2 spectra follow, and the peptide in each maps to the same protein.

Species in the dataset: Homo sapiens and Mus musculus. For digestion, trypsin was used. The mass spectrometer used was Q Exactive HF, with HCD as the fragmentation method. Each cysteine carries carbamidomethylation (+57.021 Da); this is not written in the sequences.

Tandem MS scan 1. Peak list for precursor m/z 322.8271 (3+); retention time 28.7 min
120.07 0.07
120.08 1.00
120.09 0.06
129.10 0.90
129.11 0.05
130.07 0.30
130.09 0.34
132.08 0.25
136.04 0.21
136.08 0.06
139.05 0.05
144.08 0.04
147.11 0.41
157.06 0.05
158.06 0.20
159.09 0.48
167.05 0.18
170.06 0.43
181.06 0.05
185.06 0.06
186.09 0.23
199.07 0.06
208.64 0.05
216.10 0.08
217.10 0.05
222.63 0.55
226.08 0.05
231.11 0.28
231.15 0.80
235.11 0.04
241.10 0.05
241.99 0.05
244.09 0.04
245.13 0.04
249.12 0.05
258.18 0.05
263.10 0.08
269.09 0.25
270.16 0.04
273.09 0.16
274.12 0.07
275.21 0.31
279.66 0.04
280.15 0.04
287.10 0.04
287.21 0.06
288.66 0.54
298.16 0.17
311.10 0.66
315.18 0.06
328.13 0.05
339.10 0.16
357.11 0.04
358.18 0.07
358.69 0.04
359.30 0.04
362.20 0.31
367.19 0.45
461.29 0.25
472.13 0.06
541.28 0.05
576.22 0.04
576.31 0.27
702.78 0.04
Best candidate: NEFDWKK
Assignment confidence: 99%
Marked peaks: [(120.08, "imm. F"), (129.10, "y1-H2O"), (130.09, "y1-NH3"), (147.11, "y1"), (159.09, "imm. W"), (216.10, "a2"), (222.63, "y3-NH3++"), (226.08, "b2-H2O"), (231.15, "y3++"), (235.11, "internal FD-CO"), (244.09, "b2"), (258.18, "y2-NH3"), (263.10, "internal FD"), (275.21, "y2"), (279.66, "y4-H2O++"), (280.15, "y4-NH3++"), (288.66, "y4++"), (315.18, "internal WK"), (362.20, "y5++"), (461.29, "y3"), (576.31, "y4")]

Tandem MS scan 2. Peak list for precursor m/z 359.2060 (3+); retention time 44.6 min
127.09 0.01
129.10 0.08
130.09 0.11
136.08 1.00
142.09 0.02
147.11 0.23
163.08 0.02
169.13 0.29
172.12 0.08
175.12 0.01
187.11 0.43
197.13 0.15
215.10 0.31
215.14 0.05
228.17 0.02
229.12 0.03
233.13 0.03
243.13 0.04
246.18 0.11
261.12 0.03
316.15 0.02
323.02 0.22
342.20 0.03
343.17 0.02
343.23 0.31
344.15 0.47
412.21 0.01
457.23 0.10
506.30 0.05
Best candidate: DVELLYPVK
Assignment confidence: 99%
Marked peaks: [(129.10, "y1-H2O"), (130.09, "y1-NH3"), (136.08, "imm. Y"), (147.11, "y1"), (169.13, "internal PV-CO"), (172.12, "y3++"), (187.11, "a2"), (197.13, "internal PV"), (215.10, "b2"), (228.17, "y2-H2O"), (229.12, "internal VE"), (233.13, "internal YP-CO"), (243.13, "internal EL"), (246.18, "y2"), (261.12, "internal YP"), (316.15, "a3"), (342.20, "internal VEL"), (343.23, "y3"), (344.15, "b3"), (457.23, "b4"), (506.30, "y4")]

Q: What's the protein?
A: Epoxide hydrolase 1 (EPHX1, P07099, Homo sapiens).

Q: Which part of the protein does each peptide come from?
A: NEFDWKK (99-105), DVELLYPVK (278-286).

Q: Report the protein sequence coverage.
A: Coverage: 16 of 455 residues, 4%.